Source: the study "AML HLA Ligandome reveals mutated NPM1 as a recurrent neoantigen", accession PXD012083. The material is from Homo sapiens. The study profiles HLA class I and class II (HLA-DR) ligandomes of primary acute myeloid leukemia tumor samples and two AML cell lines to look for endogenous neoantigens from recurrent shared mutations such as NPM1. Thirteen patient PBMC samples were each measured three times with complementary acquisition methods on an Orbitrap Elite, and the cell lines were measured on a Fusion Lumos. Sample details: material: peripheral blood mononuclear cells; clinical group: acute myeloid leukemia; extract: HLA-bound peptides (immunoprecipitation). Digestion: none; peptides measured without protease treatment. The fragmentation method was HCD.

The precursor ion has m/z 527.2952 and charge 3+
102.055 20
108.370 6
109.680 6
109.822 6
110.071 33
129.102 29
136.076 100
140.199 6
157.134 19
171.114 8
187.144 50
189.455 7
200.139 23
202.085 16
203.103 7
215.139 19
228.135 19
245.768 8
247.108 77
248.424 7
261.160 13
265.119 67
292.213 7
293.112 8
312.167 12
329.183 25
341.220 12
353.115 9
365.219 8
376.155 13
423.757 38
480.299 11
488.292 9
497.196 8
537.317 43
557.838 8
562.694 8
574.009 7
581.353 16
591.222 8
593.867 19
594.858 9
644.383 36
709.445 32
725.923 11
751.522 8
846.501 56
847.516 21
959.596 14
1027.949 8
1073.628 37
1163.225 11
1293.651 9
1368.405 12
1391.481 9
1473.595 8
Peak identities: y3+ at 312.167 | y5+ at 581.353 | y6+ at 709.445 | y7+ at 846.501 | y7++ at 423.757 | y8+ at 959.596 | y8++ at 480.299 | y9+ at 1073.628 | y9++ at 537.317 | y10++ at 593.867 | y11++ at 644.383 | y12++ at 725.923 | b2+ at 293.112 | b3-H2O+ at 376.155 | a1+ at 102.055 | a2+ at 265.119 | int(TI-CO) at 187.144 | int(IN-CO) at 200.139 | int(TI) at 215.139 | int(IN) at 228.135 | int(TIN) at 329.183 | int(INI) at 341.220 | Imm-H at 110.071 | Imm-Y at 136.076
Candidates, best first:
- EYTINIHKRIHGV (confident)
Modifications: none; Calculated mass: 1578.8631 Da; Error: +0.4 ppm; Matched intensity: 65%; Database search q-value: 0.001; Protein: Large ribosomal subunit protein eL31 (RPL31, P62899); Neutral mass: 1578.864 Da; Order not shown by the fragments: R9-I10, H11-V13